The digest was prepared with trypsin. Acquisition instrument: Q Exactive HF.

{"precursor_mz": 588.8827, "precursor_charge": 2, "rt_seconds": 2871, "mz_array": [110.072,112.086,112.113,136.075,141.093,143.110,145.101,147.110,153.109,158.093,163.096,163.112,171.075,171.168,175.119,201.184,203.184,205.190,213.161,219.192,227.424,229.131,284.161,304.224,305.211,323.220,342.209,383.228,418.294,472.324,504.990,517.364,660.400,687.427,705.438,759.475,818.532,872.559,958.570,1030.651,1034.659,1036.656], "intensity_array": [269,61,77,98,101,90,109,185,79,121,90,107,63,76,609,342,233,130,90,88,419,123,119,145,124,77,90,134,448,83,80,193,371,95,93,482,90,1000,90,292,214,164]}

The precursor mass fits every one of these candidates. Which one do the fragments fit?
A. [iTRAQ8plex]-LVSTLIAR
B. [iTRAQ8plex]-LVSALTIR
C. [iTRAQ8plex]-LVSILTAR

(A)
Count the b and y ions that match: 8 for A, 5 for B and 5 for C.

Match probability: 95%
Explained peaks:
* 112.086 = immonium R-17
* 158.093 = y1-17
* 175.119 = y1
* 229.131 = y2-17
* 305.211 = cleaved tag
* 342.209 = y3-17
* 418.294 = b1
* 472.324 = y4
* 517.364 = b2
* 660.400 = y6
* 687.427 = b4-18
* 705.438 = b4
* 759.475 = y7
* 818.532 = b5